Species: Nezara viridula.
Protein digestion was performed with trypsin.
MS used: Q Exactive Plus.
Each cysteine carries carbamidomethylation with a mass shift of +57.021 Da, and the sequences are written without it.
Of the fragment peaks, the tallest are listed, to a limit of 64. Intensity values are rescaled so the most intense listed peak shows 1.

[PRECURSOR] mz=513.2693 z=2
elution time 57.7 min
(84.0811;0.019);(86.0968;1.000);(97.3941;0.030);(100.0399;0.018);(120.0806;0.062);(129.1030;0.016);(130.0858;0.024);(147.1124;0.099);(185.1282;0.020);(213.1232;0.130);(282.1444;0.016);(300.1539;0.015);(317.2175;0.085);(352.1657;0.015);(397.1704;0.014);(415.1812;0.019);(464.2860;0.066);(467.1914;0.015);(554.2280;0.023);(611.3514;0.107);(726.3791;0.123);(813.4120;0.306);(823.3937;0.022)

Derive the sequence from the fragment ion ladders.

The uncharged mass of the precursor at m/z 513.2693 (2+) is 1024.524 Da.

y series | from C-terminus | start H2O + H+ (19.018):
y1 147.1124: +128.0946 = K
y3 317.2175: +170.1051 = a mass that would fit A + V, or G + L/I
y4 464.2860: +147.0685 = F
y5 611.3514: +147.0654 = F
y6 726.3791: +115.0277 = D
y7 813.4120: +87.0329 = S
Gap between the last y ion and the whole peptide (MH+): 212.12 = an unresolved gap

b series read N-terminus first; origin at a proton (1.007):
b1 100.0399: +99.0326 = G with the terminal +42.01
b2 213.1232: +113.0833 = L/I
b3 300.1539: +87.0307 = S
b4 415.1812: +115.0273 = D

That gives [+42.0106]-GLSDFF[170.1051]K; these steps do not settle the rest. Read L as L or I.

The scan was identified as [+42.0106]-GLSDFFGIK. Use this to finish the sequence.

GI accounts for the 170.1051 gap (calc. 170.106).
Total: 1024.523 Da calculated, 1024.524 Da from the precursor.

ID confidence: firm
Ions assigned: 86.0968 -> imm L/I | 813.4120 -> y_7 | 213.1232 -> b_2 | 726.3791 -> y_6 | 611.3514 -> y_5 | 147.1124 -> y_1 | 317.2175 -> y_3 | 464.2860 -> y_4 | 120.0806 -> imm F | 130.0858 -> y_1-NH3 | 185.1282 -> a_2 | 84.0811 -> imm K-NH3 | 415.1812 -> b_4 | 100.0399 -> b_1 | 129.1030 -> y_1-H2O | 282.1444 -> b_3-H2O | 300.1539 -> b_3 | 467.1914 -> DFFG internal | 352.1657 -> FFG internal | 397.1704 -> b_4-H2O